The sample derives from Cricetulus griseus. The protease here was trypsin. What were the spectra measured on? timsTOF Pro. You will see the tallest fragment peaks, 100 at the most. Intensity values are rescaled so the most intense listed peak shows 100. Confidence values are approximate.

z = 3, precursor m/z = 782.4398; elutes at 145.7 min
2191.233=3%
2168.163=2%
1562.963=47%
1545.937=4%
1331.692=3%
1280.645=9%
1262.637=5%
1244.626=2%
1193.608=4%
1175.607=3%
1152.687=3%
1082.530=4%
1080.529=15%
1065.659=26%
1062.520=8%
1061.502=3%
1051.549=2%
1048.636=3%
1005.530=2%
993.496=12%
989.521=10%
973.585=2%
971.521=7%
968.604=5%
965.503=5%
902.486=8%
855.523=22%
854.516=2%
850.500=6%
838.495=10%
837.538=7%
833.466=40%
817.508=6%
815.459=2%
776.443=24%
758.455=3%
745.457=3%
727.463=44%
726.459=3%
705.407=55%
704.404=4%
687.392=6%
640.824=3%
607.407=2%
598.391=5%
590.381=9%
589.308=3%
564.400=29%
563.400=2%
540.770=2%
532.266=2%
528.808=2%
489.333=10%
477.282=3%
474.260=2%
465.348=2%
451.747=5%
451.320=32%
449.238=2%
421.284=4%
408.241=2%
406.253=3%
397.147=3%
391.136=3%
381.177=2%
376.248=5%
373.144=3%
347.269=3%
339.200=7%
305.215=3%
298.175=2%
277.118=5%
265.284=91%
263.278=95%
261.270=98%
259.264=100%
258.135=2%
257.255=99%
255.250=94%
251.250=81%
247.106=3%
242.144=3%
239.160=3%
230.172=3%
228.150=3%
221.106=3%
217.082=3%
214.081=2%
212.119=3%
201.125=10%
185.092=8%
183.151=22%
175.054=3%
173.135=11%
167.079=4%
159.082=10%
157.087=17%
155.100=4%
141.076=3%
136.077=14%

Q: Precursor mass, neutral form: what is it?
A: Result 2344.298 Da; calc: (m/z − 1.00728) × 3.

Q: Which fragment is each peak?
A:
451.320 y1 +K(+304.21)
564.400 y2 +I
727.463 y3 +Y
855.523 y4 +Q
968.604 y5 +L
1065.659 y6 +P
1152.687 y7 +S
376.248 b1 +(+304.21)-A
489.333 b2 +L
590.381 b3 +T
705.407 b4 +D
776.443 b5 +A
833.466 b6 +G
993.496 b7 +C(+57.02)
1080.529 b8 +S
1193.608 b9 +L
1280.645 b10 +S
838.495 y4-17
1048.636 y6-17
687.392 b4-18
815.459 b6-18
1062.520 b8-18
1175.607 b9-18
1262.637 b10-18
965.503 a7
298.175 int(LSP)
339.200 int(PLQ)
136.077 imm Y
305.215 tag ion

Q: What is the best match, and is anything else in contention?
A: (+304.21)-ALTDAGC(+57.02)SLSPLQYIK(+304.21), probability 99%

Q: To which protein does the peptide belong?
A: Sec1 family domain-containing protein 1 (H671_5g15095, A0A061I230), residues 476 to 491 (not unique: other genes encoding it, 2).

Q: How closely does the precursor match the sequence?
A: theoretical_mz=782.4392; error=+0.8 ppm.

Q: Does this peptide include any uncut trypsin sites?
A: Missed sites: 0.